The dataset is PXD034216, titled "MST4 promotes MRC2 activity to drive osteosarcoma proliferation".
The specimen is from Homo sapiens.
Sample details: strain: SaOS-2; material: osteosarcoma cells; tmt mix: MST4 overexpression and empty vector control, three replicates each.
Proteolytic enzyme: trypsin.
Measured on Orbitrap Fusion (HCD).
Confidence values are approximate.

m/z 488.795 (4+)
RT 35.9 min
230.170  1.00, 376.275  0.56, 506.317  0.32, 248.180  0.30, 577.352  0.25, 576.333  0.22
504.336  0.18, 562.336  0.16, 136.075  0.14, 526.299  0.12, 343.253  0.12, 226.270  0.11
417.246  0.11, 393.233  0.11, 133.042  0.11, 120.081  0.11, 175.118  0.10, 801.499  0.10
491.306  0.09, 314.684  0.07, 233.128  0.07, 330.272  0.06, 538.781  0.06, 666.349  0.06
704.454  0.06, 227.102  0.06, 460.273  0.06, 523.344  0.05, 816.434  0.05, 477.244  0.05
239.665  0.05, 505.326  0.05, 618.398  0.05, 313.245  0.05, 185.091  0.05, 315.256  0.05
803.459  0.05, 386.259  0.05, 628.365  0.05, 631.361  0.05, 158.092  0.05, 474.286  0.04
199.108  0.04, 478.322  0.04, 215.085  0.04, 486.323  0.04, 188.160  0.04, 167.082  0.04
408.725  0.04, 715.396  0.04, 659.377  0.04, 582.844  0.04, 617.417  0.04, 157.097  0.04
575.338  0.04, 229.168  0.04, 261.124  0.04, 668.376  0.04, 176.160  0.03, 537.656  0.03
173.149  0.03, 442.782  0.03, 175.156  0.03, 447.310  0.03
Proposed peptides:
#1 [+229.1629]-YIC[+57.0215]QK[+229.1629]PSIQK[+229.1629] - 99%
Modified residues: a TMT 6/10/11-plex tag on the N-terminus, carbamidomethylation on C3, a TMT 6/10/11-plex tag on K5 and a TMT 6/10/11-plex tag on K10
Chemical formula: C80[13C]12H153N18[15N]3O22S
Taxon: Homo sapiens
Observed mass: 1951.151 Da
Residues whose order the peaks leave open: Q4-K5
Annotation:
230.170  1.00 = tag ion, 376.275  0.56 = y(1), 506.317  0.32 = b(2), 248.180  0.30 = ?, 577.352  0.25 = ?, 576.333  0.22 = b(5)++
504.336  0.18 = y(2), 562.336  0.16 = ?, 136.075  0.14 = Imm-Y, 526.299  0.12 = ?, 343.253  0.12 = ?, 226.270  0.11 = ?
417.246  0.11 = ?, 393.233  0.11 = b(1), 133.042  0.11 = Imm-C(cam), 120.081  0.11 = ?, 175.118  0.10 = ?, 801.499  0.10 = y(5)
491.306  0.09 = ?, 314.684  0.07 = ?, 233.128  0.07 = ?, 330.272  0.06 = ?, 538.781  0.06 = ?, 666.349  0.06 = b(3)
704.454  0.06 = y(4), 227.102  0.06 = ?, 460.273  0.06 = ?, 523.344  0.05 = ?, 816.434  0.05 = ?, 477.244  0.05 = ?
239.665  0.05 = ?, 505.326  0.05 = ?, 618.398  0.05 = ?, 313.245  0.05 = ?, 185.091  0.05 = ?, 315.256  0.05 = ?
803.459  0.05 = ?, 386.259  0.05 = ?, 628.365  0.05 = ?, 631.361  0.05 = ?, 158.092  0.05 = ?, 474.286  0.04 = ?
199.108  0.04 = ?, 478.322  0.04 = a(2), 215.085  0.04 = ?, 486.323  0.04 = y(2)-H2O, 188.160  0.04 = ?, 167.082  0.04 = ?
408.725  0.04 = ?, 715.396  0.04 = ?, 659.377  0.04 = b(7)-H2O++, 582.844  0.04 = ?, 617.417  0.04 = y(3), 157.097  0.04 = ?
575.338  0.04 = ?, 229.168  0.04 = ?, 261.124  0.04 = ?, 668.376  0.04 = b(7)++, 176.160  0.03 = ?, 537.656  0.03 = ?
173.149  0.03 = ?, 442.782  0.03 = ?, 175.156  0.03 = ?, 447.310  0.03 = ?